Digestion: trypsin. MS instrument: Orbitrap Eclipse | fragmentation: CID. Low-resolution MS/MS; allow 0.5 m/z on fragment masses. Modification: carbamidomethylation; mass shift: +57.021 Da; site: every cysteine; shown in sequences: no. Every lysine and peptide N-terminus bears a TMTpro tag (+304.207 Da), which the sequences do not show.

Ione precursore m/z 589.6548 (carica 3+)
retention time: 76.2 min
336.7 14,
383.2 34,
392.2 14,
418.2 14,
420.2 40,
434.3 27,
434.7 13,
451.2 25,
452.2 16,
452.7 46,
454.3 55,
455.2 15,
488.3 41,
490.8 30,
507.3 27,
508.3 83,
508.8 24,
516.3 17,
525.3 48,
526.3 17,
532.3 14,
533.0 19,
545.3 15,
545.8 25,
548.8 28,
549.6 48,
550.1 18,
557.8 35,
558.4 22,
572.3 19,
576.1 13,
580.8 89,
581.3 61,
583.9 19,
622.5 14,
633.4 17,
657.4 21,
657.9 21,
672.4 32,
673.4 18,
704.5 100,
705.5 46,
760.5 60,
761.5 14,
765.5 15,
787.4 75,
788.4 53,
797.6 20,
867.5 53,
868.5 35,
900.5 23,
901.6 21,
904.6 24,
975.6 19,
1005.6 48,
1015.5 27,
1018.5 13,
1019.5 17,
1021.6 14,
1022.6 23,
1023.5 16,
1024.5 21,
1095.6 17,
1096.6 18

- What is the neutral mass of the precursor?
  (m/z − 1.00728) × 3 = 1765.943 Da.

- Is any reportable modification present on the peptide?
  None to report.

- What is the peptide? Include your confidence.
  ALSGAYLDFAAAHR, probability 0.99

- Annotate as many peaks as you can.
  * 336.7 = y6(2+)
* 383.2 = y3
* 451.2 = y8(2+)
* 454.3 = y4
* 455.2 = y4 13C
* 490.8 = b7(2+)
* 507.3 = y5-H2O
* 525.3 = y5
* 526.3 = y5 13C
* 532.3 = y9(2+)
* 548.8 = b8(2+)
* 558.4 = b3-H2O
* 583.9 = precursor-H2O(3+)
* 633.4 = b4
* 657.4 = b10(2+)
* 672.4 = y6
* 673.4 = y6 13C
* 704.5 = b5
* 705.5 = b5 13C
* 787.4 = y7
* 867.5 = b6
* 868.5 = b6 13C
* 900.5 = y8
* 1095.6 = b8

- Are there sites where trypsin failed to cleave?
  Zero.

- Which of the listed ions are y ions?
  y3, y4, y5, y6, y7, y8 and y9.

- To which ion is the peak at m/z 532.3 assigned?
  m/z: 532.3 | Ion: y9(2+) | Description: the last 9 residues (YLDFAAAHR), charge 2+